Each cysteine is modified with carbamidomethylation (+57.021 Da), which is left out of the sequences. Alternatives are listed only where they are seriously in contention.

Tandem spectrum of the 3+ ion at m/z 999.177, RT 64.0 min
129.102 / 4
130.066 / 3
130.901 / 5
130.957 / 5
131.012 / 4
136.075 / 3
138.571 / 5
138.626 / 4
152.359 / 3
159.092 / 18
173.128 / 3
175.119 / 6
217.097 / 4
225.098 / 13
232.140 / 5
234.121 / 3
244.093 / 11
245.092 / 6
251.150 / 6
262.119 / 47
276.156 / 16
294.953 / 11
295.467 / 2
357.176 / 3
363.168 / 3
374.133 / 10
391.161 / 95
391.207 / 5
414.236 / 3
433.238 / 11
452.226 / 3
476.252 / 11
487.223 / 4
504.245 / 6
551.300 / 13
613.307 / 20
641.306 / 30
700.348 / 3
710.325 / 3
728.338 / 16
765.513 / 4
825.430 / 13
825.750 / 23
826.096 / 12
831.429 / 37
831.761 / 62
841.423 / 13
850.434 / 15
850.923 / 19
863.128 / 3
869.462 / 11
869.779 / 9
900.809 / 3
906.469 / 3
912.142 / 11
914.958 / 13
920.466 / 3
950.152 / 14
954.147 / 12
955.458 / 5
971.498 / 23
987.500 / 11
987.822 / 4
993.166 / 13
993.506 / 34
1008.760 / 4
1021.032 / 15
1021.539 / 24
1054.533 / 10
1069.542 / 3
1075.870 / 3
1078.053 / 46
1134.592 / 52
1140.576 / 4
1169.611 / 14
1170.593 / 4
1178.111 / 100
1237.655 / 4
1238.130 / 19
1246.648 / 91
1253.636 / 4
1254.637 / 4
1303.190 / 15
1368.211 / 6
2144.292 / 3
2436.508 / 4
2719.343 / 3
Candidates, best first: {"FNEIHSLNVLEGSWVLYELSNYRGR": "high"}
Mods: none; Backbone bonds with an ion: 15 of 24; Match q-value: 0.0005; Species: Homo sapiens; Measured neutral mass: 2994.509 Da; Residues the ladder does not order: G12-E18, L19-N21, Y22-R23
Ions assigned: 136.075 imm Y, 159.092 imm W, 175.119 y_1, 225.098 int HS, 232.140 y_2, 234.121 a_2, 244.093 int NE, 245.092 b_2-NH3, 251.150 int IH, 262.119 b_2, 276.156 y_4^2+, 357.176 int NEI, 363.168 a_3, 374.133 b_3-NH3, 391.161 b_3, 414.236 int SLNV, 433.238 y_7^2+, 452.226 int HSLN, 476.252 a_4, 487.223 b_4-NH3, 504.245 b_4, 551.300 y_4, 613.307 a_5, 641.306 b_5, 700.348 a_6, 710.325 b_6-H2O, 728.338 b_6, 841.423 b_7, 850.434 y_14^2+, 912.142 y_23^3+, 914.958 y_15^2+, 950.152 y_24^3+, 955.458 b_8, 971.498 y_16^2+, 993.166 parent-H2O^3+, 993.506 parent-NH3^3+, 1021.032 y_17^2+, 1021.539 y_17^2+ isotope, 1054.533 b_9, 1069.542 y_18-NH3^2+, 1078.053 y_18^2+, 1134.592 y_19^2+, 1169.611 y_20-NH3^2+, 1178.111 y_20^2+, 1238.130 y_21-NH3^2+, 1246.648 y_21^2+, 1253.636 y_10-NH3, 1254.637 y_10-NH3 isotope, 1303.190 y_22^2+

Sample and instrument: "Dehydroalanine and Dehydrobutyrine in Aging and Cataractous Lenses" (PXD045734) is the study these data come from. The sample comes from Homo sapiens. Proteins were subjected to digestion with trypsin. Measured on Q Exactive (HCD).